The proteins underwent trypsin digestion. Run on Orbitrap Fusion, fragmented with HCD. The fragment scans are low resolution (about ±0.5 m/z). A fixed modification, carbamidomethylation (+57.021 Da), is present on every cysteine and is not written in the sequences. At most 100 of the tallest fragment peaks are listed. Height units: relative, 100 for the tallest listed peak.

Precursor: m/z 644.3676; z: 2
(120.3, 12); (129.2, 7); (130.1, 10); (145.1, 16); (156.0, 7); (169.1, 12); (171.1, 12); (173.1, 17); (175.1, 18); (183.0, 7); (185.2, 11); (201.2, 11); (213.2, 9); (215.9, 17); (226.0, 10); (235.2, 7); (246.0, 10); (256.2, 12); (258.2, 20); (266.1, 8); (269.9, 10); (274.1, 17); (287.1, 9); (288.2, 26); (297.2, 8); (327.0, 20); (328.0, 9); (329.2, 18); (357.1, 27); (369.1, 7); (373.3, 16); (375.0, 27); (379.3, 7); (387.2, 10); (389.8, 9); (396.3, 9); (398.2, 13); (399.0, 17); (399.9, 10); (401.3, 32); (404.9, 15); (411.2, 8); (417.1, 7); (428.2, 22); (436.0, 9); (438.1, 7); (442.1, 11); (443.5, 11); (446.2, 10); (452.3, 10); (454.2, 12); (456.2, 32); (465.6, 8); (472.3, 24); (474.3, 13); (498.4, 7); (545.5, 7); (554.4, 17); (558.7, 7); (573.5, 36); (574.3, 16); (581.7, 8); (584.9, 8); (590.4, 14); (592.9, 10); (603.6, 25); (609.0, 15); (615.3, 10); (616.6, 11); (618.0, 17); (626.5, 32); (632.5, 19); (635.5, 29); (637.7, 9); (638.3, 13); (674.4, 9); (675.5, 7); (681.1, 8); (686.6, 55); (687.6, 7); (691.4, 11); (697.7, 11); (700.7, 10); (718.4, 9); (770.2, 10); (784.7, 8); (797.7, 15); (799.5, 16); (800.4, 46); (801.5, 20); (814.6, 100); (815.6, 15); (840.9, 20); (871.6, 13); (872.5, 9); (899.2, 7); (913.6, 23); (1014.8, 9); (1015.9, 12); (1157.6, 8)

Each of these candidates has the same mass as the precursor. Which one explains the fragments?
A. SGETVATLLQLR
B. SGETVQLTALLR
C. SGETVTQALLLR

SGETVQLTALLR (B).

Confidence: near certain
Annotation:
y1	175.1
y2	288.2
y3	401.3
y4	472.3
y5	573.5
y6	686.6
y7	814.6
y8	913.6
y9	1014.8
b2	145.1
b3	274.1
b4	375.0
b5	474.3
y4-H2O	454.2
b3-H2O	256.2
b4-H2O	357.1
b5-H2O	456.2
b8-NH3	799.5
a3	246.0
a5	446.2
p-H2O^2+	635.5
y5 M+1	574.3
y6 M+1	687.6
y7 M+1	815.6